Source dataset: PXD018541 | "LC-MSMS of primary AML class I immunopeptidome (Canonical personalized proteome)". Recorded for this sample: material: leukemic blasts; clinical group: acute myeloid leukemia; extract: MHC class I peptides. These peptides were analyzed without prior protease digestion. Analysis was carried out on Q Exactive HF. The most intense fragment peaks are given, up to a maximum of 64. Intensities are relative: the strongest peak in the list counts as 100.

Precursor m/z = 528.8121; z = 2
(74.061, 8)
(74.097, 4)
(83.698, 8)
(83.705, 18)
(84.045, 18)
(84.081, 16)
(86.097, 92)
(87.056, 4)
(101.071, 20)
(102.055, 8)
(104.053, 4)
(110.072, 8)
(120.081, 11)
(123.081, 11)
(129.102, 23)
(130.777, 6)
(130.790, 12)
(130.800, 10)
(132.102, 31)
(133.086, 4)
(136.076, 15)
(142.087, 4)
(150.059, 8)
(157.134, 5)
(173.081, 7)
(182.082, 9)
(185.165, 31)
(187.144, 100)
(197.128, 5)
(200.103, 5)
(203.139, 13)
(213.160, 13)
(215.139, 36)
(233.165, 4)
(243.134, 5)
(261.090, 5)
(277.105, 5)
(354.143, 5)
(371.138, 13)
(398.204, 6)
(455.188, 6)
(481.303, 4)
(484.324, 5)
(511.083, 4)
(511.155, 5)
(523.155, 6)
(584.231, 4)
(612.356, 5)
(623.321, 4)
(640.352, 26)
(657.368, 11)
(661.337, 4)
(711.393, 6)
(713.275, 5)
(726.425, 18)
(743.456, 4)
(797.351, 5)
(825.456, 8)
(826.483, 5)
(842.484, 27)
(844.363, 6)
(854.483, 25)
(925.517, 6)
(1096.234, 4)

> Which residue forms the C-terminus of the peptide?
Leucine or isoleucine, symbol L/I.

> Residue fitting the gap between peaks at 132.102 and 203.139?
That is a gap of 71.037, so it matches alanine (A) (residue mass 71.037).

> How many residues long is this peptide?
A total of 9 residues.

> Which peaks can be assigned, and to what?
  74.061 a1
  84.045 imm Q-NH3
  86.097 imm L/I
  87.056 imm N
  101.071 imm Q
  132.102 y1
  187.144 a2
  197.128 b2-H2O
  200.103 QA internal
  203.139 y2
  215.139 b2
  484.324 b4
  726.425 b6
  825.456 y7-NH3
  826.483 a7
  842.484 y7
  854.483 b7
  925.517 b8

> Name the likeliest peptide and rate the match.
1. TIIRQNQAL (confident)

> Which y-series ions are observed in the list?
y1, y2 and y7.

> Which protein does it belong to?
Major vault protein (MVP, Q14764), residues 166 to 174.